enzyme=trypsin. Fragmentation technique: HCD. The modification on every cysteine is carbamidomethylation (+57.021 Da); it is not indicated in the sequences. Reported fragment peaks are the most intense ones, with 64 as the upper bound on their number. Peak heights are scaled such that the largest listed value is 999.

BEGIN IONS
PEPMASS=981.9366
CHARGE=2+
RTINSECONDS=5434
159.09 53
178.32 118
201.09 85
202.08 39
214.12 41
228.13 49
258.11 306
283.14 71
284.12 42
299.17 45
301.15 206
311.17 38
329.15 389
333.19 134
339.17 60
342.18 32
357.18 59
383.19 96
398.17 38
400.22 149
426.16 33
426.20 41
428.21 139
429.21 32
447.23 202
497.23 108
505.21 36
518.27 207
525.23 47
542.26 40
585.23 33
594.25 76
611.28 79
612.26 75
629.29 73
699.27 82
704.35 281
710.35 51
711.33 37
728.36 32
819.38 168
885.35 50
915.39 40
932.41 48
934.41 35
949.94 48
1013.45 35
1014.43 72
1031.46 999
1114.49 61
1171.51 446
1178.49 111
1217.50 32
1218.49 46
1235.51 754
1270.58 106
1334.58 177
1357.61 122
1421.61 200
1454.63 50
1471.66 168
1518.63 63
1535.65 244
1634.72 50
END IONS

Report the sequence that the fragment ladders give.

Precursor record: m/z 981.9366 | charge 2+ | neutral mass 1961.859 Da.

In the y series, reading runs from the C-terminus and begins at water plus a proton (19.018):
y2 333.19: +314.17 = a gap (could be K + W, in either order)
y3 447.23: +114.04 = N
y4 518.27: +71.04 = A
y5 704.35: +186.08 = W
y6 819.38: +115.03 = D
y7 934.41: +115.03 = D
y8 1031.46: +97.05 = P
y9 1178.49: +147.03 = M(+15.99)
y10 1235.51: +57.02 = G
y11 1334.58: +99.07 = V
y12 1421.61: +87.03 = S
y13 1535.65: +114.04 = N
y14 1634.72: +99.07 = V
Taking the last y ion from MH+ leaves 328.15 = residues left unassigned

With a proton (1.007) as the starting point, the b ladder from the N-terminus reads:
b2 201.09: +200.08 = a gap (could be A + E, in either order)
b3 258.11: +57.02 = G
b4 329.15: +71.04 = A
b5 428.21: +99.06 = V
b6 542.26: +114.05 = N
b7 629.29: +87.03 = S
b8 728.36: +99.07 = V
b10 932.41: +204.05 = a gap (could be G + M(+15.99), in either order)

That gives {200.08}GAVNSVGM(ox)PDDWAN{314.17}; these steps do not settle the rest.

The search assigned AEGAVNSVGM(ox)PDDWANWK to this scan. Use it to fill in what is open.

200.08 = AE (calculated 200.080)
314.17 = WK (calculated 314.174)
Calculated mass 1961.858 Da; observed 1961.859 Da.

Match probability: 0.99
Identified fragments:
mz,ion
159.09,imm W
201.09,b2
202.08,int NS
214.12,int VN
228.13,int GAV
258.11,b3
301.15,a4
329.15,b4
333.19,y2
342.18,int GAVN
357.18,int EGAV
400.22,a5
428.21,b5
447.23,y3
518.27,y4
525.23,b6-NH3
542.26,b6
585.23,int PDDWA
611.28,b7-H2O
612.26,b7-NH3
629.29,b7
699.27,int PDDWAN
704.35,y5
710.35,b8-H2O
711.33,b8-NH3
728.36,b8
819.38,y6
915.39,b10-NH3
932.41,b10
934.41,y7
949.94,parent-CH4SO++
1013.45,y8-H2O
1014.43,y8-NH3
1031.46,y8
1114.49,y9-CH4SO
1171.51,y10-CH4SO
1178.49,y9
1217.50,y10-H2O
1218.49,y10-NH3
1235.51,y10
1270.58,y11-CH4SO
1334.58,y11
1357.61,y12-CH4SO
1421.61,y12
1471.66,y13-CH4SO
1518.63,y13-NH3
1535.65,y13
1634.72,y14